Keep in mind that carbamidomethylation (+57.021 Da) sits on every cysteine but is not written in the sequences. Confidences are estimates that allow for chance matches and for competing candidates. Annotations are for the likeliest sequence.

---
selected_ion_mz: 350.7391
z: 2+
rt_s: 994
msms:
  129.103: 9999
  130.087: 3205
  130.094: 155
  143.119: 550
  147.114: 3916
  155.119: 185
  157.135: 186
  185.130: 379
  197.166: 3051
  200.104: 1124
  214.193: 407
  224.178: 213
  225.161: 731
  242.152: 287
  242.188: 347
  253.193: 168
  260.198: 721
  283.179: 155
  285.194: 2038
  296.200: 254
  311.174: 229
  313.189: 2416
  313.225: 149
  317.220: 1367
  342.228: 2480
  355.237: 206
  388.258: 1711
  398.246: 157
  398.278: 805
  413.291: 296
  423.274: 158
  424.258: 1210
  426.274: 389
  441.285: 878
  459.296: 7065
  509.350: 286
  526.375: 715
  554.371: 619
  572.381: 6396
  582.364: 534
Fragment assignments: y1+ at 147.11; y2+ at 260.20; y3+ at 317.22; y4+ at 388.26; y5+ at 459.30; y6+ at 572.38; b2+ at 242.19; b3+ at 313.23; b5+ at 441.29; b6+ at 554.37; y1-H2O+ at 129.10; y1-NH3+ at 130.09; b2-H2O+ at 224.18; b2-NH3+ at 225.16; b3-NH3+ at 296.20; b5-H2O+ at 423.27; b5-NH3+ at 424.26; a2+ at 214.19; a5+ at 413.29; a6+ at 526.38; precursor-NH3++ at 342.23; internal IA-CO at 157.14; internal IA at 185.13; internal AAG at 200.10; internal AGI at 242.15; internal IAAG at 313.19
Best match: KIAAGIK (prob. 0.99)
Mods: none
Chemical formula: C32H61N9O8
Precursor mass error: -0.9 ppm
Matched intensity: 84%
Bond coverage: 6 of 6
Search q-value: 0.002
Measured neutral mass: 699.464 Da
Peptide ends: one end was not made by the enzyme
Stretches of unproven order: none

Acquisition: Enzyme used for proteolysis: trypsin. Peptides were fragmented with HCD and the spectra were recorded on Orbitrap Exploris 480.